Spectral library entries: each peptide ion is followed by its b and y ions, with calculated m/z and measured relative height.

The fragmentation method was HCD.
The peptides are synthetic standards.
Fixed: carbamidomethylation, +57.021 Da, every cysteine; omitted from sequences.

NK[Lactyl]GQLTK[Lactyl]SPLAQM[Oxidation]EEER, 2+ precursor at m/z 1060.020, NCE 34
175.119|37.30 [y1],
315.166|100.00 [b2],
372.188|18.32 [b3],
433.204|10.30 [y3],
500.246|27.56 [b4],
562.247|8.91 [y4],
613.330|9.03 [b5],
709.282|9.36 [y5],
837.341|16.13 [y6],
908.378|28.37 [y7],
1118.515|64.50 [y9],
1205.547|51.12 [y10],
1405.663|25.51 [y11],
1506.710|40.31 [y12],
1619.795|12.16 [y13],
1804.875|13.78 [y15]

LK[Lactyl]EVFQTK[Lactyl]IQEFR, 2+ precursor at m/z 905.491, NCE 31
175.119|100.00 [y1],
314.207|20.28 [b2],
322.187|5.25 [y2],
409.226|3.35 [b6²⁺],
443.250|17.94 [b3],
451.230|6.68 [y3],
579.289|11.79 [y4],
684.370|1.49 [y10²⁺],
689.387|1.12 [b5],
692.373|5.69 [y5],
892.489|3.14 [y6],
918.493|1.01 [b7],
993.536|13.93 [y7],
1121.595|4.07 [y8],
1268.663|20.03 [y9],
1367.732|10.14 [y10],
1496.774|10.15 [y11]

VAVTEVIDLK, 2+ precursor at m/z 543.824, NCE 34
147.113|24.77 [y1],
171.113|12.08 [b2],
260.197|49.66 [y2],
270.181|11.04 [b3],
375.224|27.12 [y3],
488.308|17.58 [y4],
817.467|100.00 [y7]

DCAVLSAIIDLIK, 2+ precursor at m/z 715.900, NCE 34
147.113|22.50 [y1],
260.197|14.90 [y2],
276.065|56.45 [b2],
347.102|100.00 [b3],
373.281|15.33 [y3],
446.170|22.33 [b4],
488.308|21.00 [y4],
601.392|13.66 [y5],
714.476|8.90 [y6],
785.513|15.56 [y7],
872.545|37.84 [y8],
985.629|52.10 [y9],
1084.698|15.03 [y10],
1155.735|9.93 [y11]

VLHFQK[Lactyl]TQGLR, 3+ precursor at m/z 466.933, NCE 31
175.119|44.63 [y1],
213.160|10.36 [b2],
287.669|2.58 [y5²⁺],
288.203|7.42 [y2],
313.176|3.32 [b5²⁺],
345.224|100.00 [y3],
350.219|43.77 [b3],
387.727|2.75 [y6²⁺],
413.235|24.95 [b6²⁺],
451.756|0.65 [y7²⁺],
463.758|6.49 [b7²⁺],
473.283|96.39 [y4],
497.287|18.54 [b4],
525.291|0.53 [y8²⁺],
527.788|0.35 [b8²⁺],
574.331|74.02 [y5],
593.820|19.82 [y9²⁺],
625.346|37.06 [b5],
650.362|5.39 [y10²⁺],
774.447|19.80 [y6],
825.462|16.53 [b6],
902.505|3.82 [y7],
926.509|2.25 [b7],
1049.574|8.51 [y8],
1111.589|0.35 [b9]